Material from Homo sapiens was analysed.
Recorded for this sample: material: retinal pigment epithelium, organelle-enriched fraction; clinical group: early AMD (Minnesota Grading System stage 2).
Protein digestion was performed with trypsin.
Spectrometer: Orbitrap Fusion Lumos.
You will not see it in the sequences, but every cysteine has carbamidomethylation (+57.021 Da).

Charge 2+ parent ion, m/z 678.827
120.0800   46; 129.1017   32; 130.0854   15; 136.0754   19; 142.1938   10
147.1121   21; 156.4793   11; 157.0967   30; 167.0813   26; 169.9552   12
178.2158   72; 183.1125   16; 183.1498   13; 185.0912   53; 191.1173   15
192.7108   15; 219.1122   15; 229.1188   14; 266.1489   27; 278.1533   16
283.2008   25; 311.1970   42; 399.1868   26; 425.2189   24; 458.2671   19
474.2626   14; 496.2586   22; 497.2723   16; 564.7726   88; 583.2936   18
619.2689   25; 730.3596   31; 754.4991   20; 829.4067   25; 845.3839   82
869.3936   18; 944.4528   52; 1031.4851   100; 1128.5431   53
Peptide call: LDPSVDFSAFMK
ID confidence: high
Other possibilities: none found
Calculated monoisotopic mass: 1355.6431 Da
Bond coverage: 10 of 11
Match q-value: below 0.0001
Precursor neutral mass: 1355.639 Da
Order not shown by the fragments: L1-D2
Labelled peaks: y1 = 147.1121, y2 = 278.1533, y3 = 425.2189, y4 = 496.2586, y5 = 583.2936, y6 = 730.3596, y7 = 845.3839, y8 = 944.4528, y9 = 1031.4851, y10 = 1128.5431, y10(2+) = 564.7726, b2 = 229.1188, y1-H2O = 129.1017, y1-NH3 = 130.0854, internal-PS-CO = 157.0967, internal-PS-H2O = 167.0813, internal-PS = 185.0912, internal-AF-CO = 191.1173, internal-AF = 219.1122, internal-DPSV = 399.1868, Imm-F = 120.0800